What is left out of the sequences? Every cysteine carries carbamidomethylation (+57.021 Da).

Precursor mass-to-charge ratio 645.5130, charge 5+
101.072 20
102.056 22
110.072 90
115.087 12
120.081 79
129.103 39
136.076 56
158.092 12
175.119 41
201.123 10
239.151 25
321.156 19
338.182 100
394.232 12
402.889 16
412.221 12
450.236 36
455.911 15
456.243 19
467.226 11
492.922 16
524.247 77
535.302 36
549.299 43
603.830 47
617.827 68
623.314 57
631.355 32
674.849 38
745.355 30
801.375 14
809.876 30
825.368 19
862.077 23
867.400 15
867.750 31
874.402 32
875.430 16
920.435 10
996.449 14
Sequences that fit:
#1 VRFLDRYFHNQEEFVRFDSDVGEYR (confidence 0.99)
Modified residues: none | Elemental formula: C146H207N41O43 | Calculated monoisotopic mass: 3222.5271 Da | Matched intensity: 78% | Observed mass: 3222.529 Da | Residues the ladder does not order: V1-D5, Y7-F8, F14-D18, S19-D20
Ion assignments: 101.072 imm. Q, 102.056 imm. E, 110.072 imm. H, 120.081 b2-NH3^2+, 136.076 imm. Y, 158.092 y1-NH3, 175.119 y1, 239.151 b2-NH3, 321.156 y2-NH3, 338.182 y2, 394.232 b6^2+, 412.221 b9^3+, 450.236 b10^3+, 467.226 y3, 492.922 b11^3+, 524.247 y4, 549.299 b8^2+, 617.827 b9^2+, 623.314 y5, 631.355 b5, 674.849 b10^2+, 745.355 y12^2+, 809.876 y13^2+, 825.368 y7, 867.750 b20^3+, 874.402 y14^2+

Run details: The sample was taken from Homo sapiens. Frag. method: HCD.